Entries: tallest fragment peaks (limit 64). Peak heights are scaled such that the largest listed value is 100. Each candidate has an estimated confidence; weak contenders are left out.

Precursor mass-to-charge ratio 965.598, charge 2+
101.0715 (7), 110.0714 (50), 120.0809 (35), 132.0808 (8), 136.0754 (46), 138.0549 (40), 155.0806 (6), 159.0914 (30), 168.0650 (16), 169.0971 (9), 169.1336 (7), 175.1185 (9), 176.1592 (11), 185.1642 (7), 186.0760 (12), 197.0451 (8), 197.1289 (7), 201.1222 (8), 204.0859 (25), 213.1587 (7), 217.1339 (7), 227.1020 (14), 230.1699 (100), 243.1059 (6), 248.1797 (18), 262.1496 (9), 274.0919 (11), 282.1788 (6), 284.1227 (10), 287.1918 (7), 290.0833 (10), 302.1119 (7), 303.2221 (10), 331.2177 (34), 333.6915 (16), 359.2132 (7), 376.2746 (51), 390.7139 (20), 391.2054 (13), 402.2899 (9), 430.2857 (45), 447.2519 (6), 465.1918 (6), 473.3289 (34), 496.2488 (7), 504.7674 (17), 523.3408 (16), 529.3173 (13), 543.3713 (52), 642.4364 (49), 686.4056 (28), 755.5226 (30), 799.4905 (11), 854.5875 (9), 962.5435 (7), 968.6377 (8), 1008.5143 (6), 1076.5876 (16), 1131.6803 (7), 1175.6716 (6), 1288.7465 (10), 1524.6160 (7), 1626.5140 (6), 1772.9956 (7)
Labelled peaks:
  376.27 y(1)
  523.34 y(2)
  686.41 y(3)
  799.49 y(4)
  962.54 y(5)
  1076.59 y(6)
  1175.67 y(7)
  1288.75 y(8)
  331.22 b(1)
  430.29 b(2)
  543.37 b(3)
  642.44 b(4)
  755.52 b(5)
  854.59 b(6)
  968.64 b(7)
  1131.68 b(8)
  303.22 a(1)
  402.29 a(2)
  185.16 internal VL-28
  213.16 internal VL
  120.08 Imm-F
  136.08 Imm-Y
  230.17 cleaved tag
Proposed peptide: (tmt)-TVLVLVNYIYFK(tmt)
Reliability: near certain, 99%
Alternatives: n/a
Elemental formula: C90[13C]8H154N16[15N]2O21; Theoretical neutral mass: 1929.1745 Da; Backbone bonds with an ion: 11 of 11; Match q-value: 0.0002

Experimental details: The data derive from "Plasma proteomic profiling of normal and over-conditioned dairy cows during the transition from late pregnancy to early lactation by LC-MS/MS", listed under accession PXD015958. Sample species: Bos taurus. The sample: strain: Holstein; material: blood plasma. Cleavage enzyme: trypsin. Mass spectrometer: Q Exactive Plus.